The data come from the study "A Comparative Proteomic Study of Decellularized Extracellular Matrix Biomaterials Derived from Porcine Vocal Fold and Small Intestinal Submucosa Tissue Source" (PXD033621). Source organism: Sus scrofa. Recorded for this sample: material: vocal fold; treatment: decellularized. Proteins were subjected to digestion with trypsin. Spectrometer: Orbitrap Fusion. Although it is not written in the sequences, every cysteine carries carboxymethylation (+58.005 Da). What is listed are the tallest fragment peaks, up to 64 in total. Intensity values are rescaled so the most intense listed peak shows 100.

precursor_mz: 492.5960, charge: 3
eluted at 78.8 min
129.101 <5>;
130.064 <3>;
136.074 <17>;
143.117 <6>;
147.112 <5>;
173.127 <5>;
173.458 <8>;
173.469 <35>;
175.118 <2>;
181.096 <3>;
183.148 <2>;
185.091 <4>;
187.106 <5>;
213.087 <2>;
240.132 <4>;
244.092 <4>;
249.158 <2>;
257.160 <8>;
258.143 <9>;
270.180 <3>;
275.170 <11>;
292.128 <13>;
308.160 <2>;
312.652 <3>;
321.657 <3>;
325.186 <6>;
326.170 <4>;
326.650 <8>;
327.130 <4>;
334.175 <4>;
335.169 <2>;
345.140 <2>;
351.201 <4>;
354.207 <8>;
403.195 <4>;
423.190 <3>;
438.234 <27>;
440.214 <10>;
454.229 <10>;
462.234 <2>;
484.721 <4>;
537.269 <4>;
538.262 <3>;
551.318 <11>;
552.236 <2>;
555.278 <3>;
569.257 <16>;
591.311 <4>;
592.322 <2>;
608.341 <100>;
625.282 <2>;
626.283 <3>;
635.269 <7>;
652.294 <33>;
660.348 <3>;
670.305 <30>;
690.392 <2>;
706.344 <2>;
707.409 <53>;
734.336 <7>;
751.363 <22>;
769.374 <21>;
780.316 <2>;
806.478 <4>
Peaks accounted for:
y1 +K	147.112
y2 +Q	275.170
y3 +Y	438.234
y4 +L	551.318
y5 +G	608.341
y6 +V	707.409
y6^2+	354.207
y7 +V	806.478
b2 +DP	213.087
b3 +L	326.170
b4 +N	440.214
b5 +E	569.257
b6 +T	670.305
b7 +V	769.374
y1-H2O	129.101
y2-H2O	257.160
y2-NH3	258.143
y5-NH3	591.311
b3-H2O	308.160
b4-NH3	423.190
b6-H2O	652.294
b7-H2O	751.363
a2	185.091
internal NE	244.092
internal VGL	270.180
internal YQ	292.128
internal PLN	325.186
internal NET-H2O	327.130
internal GLY	334.175
internal NET	345.140
internal PLNE	454.229
internal GLYQ	462.234
internal PLNET	555.278
imm Y	136.074
Possible sequences:
* DPLNETVVGLYQK	99%
Mods: none | Elemental formula: C66H106N16O22 | Theoretical neutral mass: 1474.7668 Da | Precursor error: -0.4 ppm | Backbone bonds with an ion: 11 of 12 | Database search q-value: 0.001 | Stretches of unproven order: D1-P2